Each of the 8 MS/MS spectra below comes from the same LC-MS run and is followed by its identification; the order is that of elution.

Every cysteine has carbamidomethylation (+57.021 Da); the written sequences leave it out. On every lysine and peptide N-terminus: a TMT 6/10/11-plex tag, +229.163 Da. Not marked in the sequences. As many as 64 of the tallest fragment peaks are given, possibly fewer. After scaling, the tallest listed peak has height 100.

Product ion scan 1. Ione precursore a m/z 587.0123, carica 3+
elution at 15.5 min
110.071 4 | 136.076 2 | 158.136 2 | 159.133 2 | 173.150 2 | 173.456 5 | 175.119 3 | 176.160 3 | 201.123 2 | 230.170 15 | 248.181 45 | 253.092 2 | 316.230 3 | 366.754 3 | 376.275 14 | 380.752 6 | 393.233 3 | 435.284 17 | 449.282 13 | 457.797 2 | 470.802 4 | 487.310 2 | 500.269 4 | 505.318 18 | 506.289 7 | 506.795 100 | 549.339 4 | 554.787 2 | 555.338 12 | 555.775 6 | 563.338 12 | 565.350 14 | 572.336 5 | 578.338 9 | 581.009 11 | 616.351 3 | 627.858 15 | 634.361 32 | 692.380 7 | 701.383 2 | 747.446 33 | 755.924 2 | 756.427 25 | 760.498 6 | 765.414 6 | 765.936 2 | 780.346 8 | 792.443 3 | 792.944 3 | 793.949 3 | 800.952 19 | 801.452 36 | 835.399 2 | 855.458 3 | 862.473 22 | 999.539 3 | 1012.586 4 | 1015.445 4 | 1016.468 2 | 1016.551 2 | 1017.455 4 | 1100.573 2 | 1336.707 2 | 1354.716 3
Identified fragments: 376.275 -> y1 +K; 505.318 -> y2 +E; 634.361 -> y3 +E; 747.446 -> y4 +L; 1012.586 -> b8; 487.310 -> y2-H2O; 616.351 -> y3-H2O; 581.009 -> parent-H2O^3+; 230.170 -> cleaved tag
Peptide: SVPVATVELEEK
Chance of being right: 0.90
Alternative assignments: -
Error: -1.7 ppm
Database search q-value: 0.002
Order not shown by the fragments: S1-E8

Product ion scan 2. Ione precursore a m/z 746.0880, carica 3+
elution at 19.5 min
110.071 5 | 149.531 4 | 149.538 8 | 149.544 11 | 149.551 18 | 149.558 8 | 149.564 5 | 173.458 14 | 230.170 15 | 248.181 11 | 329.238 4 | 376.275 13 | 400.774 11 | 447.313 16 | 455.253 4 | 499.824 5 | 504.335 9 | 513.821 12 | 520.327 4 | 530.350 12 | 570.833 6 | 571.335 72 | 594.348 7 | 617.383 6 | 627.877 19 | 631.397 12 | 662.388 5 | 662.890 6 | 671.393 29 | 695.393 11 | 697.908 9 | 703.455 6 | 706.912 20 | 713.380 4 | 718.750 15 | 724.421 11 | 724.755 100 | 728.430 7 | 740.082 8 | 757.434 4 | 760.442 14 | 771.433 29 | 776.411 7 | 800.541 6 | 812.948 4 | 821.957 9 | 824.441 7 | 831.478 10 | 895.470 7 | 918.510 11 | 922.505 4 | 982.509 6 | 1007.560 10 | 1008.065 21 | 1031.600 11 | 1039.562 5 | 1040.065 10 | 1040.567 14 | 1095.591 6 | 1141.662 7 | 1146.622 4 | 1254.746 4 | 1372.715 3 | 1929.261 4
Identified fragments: 376.275 -> y1 +K; 447.313 -> y2 +A; 594.348 -> y3 +M[Oxidation]; 695.393 -> y4 +T; 824.441 -> y5 +E; 895.470 -> y6 +A; 982.509 -> y7 +S; 1095.591 -> y8 +L; 329.238 -> b1 +V; 800.541 -> b3 +KN; 400.774 -> b3^2+; 513.821 -> b5^2+ +PE; 1141.662 -> b6 +D; 571.335 -> b6^2+; 1254.746 -> b7 +L; 627.877 -> b7^2+; 671.393 -> b8^2+ +S; 706.912 -> b9^2+ +A; 771.433 -> b10^2+ +E; 821.957 -> b11^2+ +T; 530.350 -> y3-CH4SO; 631.397 -> y4-CH4SO; 760.442 -> y5-CH4SO; 831.478 -> y6-CH4SO; 918.510 -> y7-CH4SO; 1031.600 -> y8-CH4SO; 1146.622 -> y9-CH4SO; 1372.715 -> y11-CH4SO; 662.388 -> b8-H2O^2+; 697.908 -> b9-H2O^2+; 812.948 -> b11-H2O^2+; 724.755 -> parent-CH4SO^3+; 740.082 -> parent-H2O^3+; 230.170 -> cleaved tag; 662.890 -> b8-H2O^2+ 13C
Peptide: VKNPEDLSAETM[Oxidation]AK
Chance of being right: 0.99
Alternative assignments: -
Error: +1.5 ppm
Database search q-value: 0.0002
Order not shown by the fragments: K2-N3, P4-E5

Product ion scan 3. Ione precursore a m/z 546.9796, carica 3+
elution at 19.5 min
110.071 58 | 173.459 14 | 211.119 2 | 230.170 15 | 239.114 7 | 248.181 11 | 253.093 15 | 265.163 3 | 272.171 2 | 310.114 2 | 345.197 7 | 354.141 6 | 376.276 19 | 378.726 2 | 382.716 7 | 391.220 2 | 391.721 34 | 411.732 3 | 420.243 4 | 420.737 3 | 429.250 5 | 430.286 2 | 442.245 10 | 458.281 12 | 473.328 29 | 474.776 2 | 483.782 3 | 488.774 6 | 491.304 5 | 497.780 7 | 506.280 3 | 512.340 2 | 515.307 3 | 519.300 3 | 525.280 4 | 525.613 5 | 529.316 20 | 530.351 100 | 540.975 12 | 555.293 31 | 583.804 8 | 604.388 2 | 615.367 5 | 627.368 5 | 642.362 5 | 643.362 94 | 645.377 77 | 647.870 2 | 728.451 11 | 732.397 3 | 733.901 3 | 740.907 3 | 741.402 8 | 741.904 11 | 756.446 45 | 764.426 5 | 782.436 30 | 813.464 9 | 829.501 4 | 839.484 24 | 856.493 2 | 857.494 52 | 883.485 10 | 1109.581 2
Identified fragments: 376.276 -> y1 +K; 473.328 -> y2 +P; 530.351 -> y3 +G; 645.377 -> y4 +D; 782.436 -> y5 +H; 391.721 -> y5^2+; 883.485 -> y6 +T; 442.245 -> y6^2+; 647.870 -> y10^2+; 345.197 -> b1 +D; 458.281 -> b2 +L; 529.316 -> b3 +A; 643.362 -> b4 +N; 756.446 -> b5 +I; 857.494 -> b6 +T; 497.780 -> b7^2+ +H; 1109.581 -> b8 +D; 555.293 -> b8^2+; 583.804 -> b9^2+ +G; 512.340 -> y3-H2O; 627.368 -> y4-H2O; 764.426 -> y5-H2O; 382.716 -> y5-H2O^2+; 839.484 -> b6-H2O; 488.774 -> b7-H2O^2+; 430.286 -> a2; 615.367 -> a4; 728.451 -> a5; 829.501 -> a6; 540.975 -> parent-H2O^3+; 211.119 -> int(TH-CO); 239.114 -> int(TH); 253.093 -> int(HD); 310.114 -> int(HDG); 354.141 -> int(THD); 110.071 -> H immonium; 230.170 -> cleaved tag
Peptide: DLANITHDGPK
Chance of being right: 0.99
Alternative assignments: -
Error: +1.6 ppm
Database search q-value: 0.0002
Order not shown by the fragments: none

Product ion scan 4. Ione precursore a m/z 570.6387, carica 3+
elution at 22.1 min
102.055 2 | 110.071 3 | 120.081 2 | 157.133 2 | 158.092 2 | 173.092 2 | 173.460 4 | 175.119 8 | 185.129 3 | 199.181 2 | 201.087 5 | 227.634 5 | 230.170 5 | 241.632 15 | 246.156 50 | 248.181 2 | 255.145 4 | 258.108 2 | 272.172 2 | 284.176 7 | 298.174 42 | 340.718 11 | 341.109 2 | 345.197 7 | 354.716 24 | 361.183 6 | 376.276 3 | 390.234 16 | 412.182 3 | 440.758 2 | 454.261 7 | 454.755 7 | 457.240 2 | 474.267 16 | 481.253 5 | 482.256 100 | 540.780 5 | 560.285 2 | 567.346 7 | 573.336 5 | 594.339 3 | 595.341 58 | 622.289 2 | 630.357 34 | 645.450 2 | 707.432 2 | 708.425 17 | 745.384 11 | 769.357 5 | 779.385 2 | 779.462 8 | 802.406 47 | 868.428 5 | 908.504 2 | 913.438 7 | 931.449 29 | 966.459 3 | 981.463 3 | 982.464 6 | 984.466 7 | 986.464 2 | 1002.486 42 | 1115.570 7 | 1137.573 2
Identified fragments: 175.119 -> y1 +R; 246.156 -> y2 +A; 361.183 -> y3 +D; 474.267 -> y4 +L; 573.336 -> y5 +V; 630.357 -> y6 +G; 745.384 -> y7 +D; 802.406 -> y8 +G; 931.449 -> y9 +E; 1002.486 -> y10 +A; 1115.570 -> y11 +L; 345.197 -> b1 +D; 482.256 -> b2 +H; 241.632 -> b2^2+; 595.341 -> b3 +L; 298.174 -> b3^2+; 708.425 -> b4 +L; 354.716 -> b4^2+; 779.462 -> b5 +A; 390.234 -> b5^2+; 908.504 -> b6 +E; 454.755 -> b6^2+; 540.780 -> b8^2+ +GD; 1137.573 -> b9 +G; 158.092 -> y1-NH3; 457.240 -> y4-NH3; 913.438 -> y9-H2O; 984.466 -> y10-H2O; 560.285 -> b9-H2O^2+; 454.261 -> a2; 567.346 -> a3; 157.133 -> int(LA-CO); 173.092 -> int(AE-CO); 185.129 -> int(LA); 201.087 -> int(AE); 258.108 -> int(AEG); 102.055 -> E immonium; 110.071 -> H immonium; 230.170 -> cleaved tag
Peptide: DHLLAEGDGVLDAR
Chance of being right: 0.99
Alternative assignments: -
Error: -0.3 ppm
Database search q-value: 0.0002
Order not shown by the fragments: none

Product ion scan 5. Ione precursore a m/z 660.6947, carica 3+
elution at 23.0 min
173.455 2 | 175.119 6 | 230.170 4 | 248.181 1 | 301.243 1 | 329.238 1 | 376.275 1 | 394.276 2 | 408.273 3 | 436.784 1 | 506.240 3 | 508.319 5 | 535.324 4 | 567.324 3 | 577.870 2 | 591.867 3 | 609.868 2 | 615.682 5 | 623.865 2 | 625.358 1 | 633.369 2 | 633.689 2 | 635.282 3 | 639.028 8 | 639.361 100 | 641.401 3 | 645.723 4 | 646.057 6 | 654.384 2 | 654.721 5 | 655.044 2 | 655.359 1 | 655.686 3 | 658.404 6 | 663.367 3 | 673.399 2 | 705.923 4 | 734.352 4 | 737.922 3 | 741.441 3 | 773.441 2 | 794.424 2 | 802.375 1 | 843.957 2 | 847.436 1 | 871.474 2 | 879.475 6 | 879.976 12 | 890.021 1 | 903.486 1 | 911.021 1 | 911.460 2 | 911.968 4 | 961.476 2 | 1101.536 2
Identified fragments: 175.119 -> y1 +R; 506.240 -> y4 +AME; 635.282 -> y5 +E; 734.352 -> y6 +V; 847.436 -> y7 +I; 961.476 -> y8 +N; 329.238 -> b1 +V; 408.273 -> b3^2+ +KE; 436.784 -> b4^2+ +G; 567.324 -> b6^2+ +M[Oxidation]N; 623.865 -> b7^2+ +I; 673.399 -> b8^2+ +V; 737.922 -> b9^2+ +E; 773.441 -> b10^2+ +A; 903.486 -> b12^2+ +ME; 1101.536 -> y10-CH4SO; 301.243 -> a1; 639.361 -> parent-CH4SO^3+; 230.170 -> cleaved tag
Peptide: VKEGM[Oxidation]NIVEAMER
Chance of being right: 0.90
Alternative assignments: -
Error: +1.9 ppm
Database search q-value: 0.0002
Order not shown by the fragments: K2-E3, M11-E12

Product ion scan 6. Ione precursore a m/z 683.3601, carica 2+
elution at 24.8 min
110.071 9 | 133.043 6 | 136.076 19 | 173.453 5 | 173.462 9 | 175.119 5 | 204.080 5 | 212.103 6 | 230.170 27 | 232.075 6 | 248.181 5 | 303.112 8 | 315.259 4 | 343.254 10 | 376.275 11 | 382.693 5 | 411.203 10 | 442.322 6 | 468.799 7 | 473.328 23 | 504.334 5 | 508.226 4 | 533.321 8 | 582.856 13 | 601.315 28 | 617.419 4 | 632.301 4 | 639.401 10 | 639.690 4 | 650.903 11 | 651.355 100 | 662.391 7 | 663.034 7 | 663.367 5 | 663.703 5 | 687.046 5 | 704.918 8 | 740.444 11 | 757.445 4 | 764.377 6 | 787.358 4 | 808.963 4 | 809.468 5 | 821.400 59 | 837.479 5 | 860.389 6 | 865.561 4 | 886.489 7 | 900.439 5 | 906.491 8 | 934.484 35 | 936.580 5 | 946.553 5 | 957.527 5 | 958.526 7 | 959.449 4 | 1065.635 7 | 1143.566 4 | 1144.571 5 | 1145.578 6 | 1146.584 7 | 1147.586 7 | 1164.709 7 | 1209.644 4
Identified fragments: 175.119 -> y1 +R; 343.254 -> b1 +L; 442.322 -> b2 +V; 757.445 -> b4 +WE; 886.489 -> b5 +E; 957.527 -> b6 +A; 860.389 -> y7-CH4SO; 315.259 -> a1; 651.355 -> parent-CH4SO^2+; 230.170 -> cleaved tag
Peptide: LVWEEAM[Oxidation]SR
Chance of being right: 0.90
Alternative assignments: -
Error: +7.0 ppm
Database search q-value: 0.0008
Order not shown by the fragments: W3-E4, M7-S8

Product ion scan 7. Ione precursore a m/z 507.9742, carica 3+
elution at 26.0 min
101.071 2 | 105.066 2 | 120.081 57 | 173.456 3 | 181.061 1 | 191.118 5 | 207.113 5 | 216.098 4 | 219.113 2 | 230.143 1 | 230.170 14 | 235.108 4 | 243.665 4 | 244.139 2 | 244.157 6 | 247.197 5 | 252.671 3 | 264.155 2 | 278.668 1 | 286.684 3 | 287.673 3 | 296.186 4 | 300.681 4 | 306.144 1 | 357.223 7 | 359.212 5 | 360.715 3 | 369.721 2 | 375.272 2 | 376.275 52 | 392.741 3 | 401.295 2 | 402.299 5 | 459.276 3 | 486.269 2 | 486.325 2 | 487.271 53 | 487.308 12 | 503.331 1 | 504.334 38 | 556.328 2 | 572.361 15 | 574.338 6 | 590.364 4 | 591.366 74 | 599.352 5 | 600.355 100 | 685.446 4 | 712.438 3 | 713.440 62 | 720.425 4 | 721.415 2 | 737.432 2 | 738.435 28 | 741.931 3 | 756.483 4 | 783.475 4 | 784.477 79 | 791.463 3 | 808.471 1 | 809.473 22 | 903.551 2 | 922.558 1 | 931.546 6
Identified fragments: 376.275 -> y1 +K; 504.334 -> y2 +Q; 252.671 -> y2^2+; 591.366 -> y3 +S; 296.186 -> y3^2+; 738.435 -> y4 +F; 369.721 -> y4^2+; 809.473 -> y5 +A; 922.558 -> y6 +L; 359.212 -> b1 +E; 487.271 -> b2 +Q; 600.355 -> b3 +I; 713.440 -> b4 +L; 784.477 -> b5 +A; 931.546 -> b6 +F; 486.325 -> y2-H2O; 487.308 -> y2-NH3; 244.157 -> y2-NH3^2+; 574.338 -> y3-NH3; 287.673 -> y3-NH3^2+; 720.425 -> y4-H2O; 721.415 -> y4-NH3; 360.715 -> y4-H2O^2+; 791.463 -> y5-H2O; 459.276 -> a2; 572.361 -> a3; 685.446 -> a4; 756.483 -> a5; 903.551 -> a6; 191.118 -> int(AF-CO); 207.113 -> int(FS-CO); 216.098 -> int(SQ); 219.113 -> int(AF); 235.108 -> int(FS); 306.144 -> int(AFS); 101.071 -> Q immonium; 120.081 -> F immonium; 230.170 -> cleaved tag
Peptide: EQILAFSQK
Chance of being right: 0.99
Alternative assignments: -
Error: +2.6 ppm
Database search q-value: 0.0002
Order not shown by the fragments: none

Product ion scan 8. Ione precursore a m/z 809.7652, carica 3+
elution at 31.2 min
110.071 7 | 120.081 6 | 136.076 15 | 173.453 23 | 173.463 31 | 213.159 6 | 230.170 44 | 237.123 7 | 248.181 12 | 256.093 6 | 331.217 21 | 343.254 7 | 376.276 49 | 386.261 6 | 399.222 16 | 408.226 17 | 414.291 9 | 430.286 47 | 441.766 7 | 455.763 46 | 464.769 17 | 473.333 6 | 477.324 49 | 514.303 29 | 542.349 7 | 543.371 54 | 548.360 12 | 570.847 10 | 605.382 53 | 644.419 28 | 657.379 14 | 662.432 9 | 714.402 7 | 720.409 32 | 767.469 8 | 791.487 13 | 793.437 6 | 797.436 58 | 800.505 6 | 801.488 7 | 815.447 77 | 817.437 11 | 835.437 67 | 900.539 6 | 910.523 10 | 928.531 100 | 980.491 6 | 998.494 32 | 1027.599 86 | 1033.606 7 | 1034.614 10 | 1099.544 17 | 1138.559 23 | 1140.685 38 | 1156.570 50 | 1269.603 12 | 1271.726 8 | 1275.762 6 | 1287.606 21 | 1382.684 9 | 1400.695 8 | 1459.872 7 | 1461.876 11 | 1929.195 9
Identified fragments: 376.276 -> y1 +K; 477.324 -> y2 +T; 548.360 -> y3 +A; 605.382 -> y4 +G; 720.409 -> y5 +D; 835.437 -> y6 +D; 998.494 -> y7 +Y; 1099.544 -> y8 +T; 1156.570 -> y9 +G; 1287.606 -> y10 +M; 1400.695 -> y11 +L; 414.291 -> b2 +AI; 542.349 -> b3 +Q; 657.379 -> b4 +D; 714.402 -> b5 +G; 815.447 -> b6 +T; 928.531 -> b7 +I; 1027.599 -> b8 +V; 1140.685 -> b9 +L; 1271.726 -> b10 +M; 980.491 -> y7-H2O; 1138.559 -> y9-H2O; 1269.603 -> y10-H2O; 1382.684 -> y11-H2O; 797.436 -> b6-H2O; 910.523 -> b7-H2O; 900.539 -> a7; 213.159 -> int(IV); 136.076 -> Y immonium; 230.170 -> cleaved tag
Peptide: AIQDGTIVLMGTYDDGATK
Chance of being right: 0.98
Alternative assignments: -
Error: -1.3 ppm
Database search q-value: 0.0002
Order not shown by the fragments: A1-I2

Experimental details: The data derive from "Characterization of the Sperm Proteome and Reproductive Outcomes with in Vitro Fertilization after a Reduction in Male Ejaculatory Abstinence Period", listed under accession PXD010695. The sample comes from Homo sapiens. The sample: material: sperm from semen; clinical group: normal. Cleavage enzyme: trypsin. Acquisition details: instrument Orbitrap Fusion, fragmentation HCD.